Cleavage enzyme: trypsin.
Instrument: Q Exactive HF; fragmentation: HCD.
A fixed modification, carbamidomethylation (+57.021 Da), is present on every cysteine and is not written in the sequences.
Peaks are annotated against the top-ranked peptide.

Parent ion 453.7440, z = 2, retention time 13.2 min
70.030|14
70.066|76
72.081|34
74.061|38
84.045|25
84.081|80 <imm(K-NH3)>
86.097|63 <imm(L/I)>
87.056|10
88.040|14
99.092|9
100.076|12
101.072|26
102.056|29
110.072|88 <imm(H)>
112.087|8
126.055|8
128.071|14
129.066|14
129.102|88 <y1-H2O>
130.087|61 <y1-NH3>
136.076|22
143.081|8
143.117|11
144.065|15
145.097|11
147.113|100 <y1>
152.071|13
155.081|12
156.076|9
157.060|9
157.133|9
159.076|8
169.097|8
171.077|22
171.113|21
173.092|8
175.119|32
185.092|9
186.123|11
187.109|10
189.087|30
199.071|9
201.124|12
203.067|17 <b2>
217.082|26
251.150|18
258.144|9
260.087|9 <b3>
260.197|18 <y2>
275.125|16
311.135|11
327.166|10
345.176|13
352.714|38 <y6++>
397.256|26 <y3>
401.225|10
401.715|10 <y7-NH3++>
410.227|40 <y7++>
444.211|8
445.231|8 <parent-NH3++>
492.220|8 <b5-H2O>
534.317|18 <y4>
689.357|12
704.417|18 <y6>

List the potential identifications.
SN(+0.98)GLHHLK
Reliability: 99%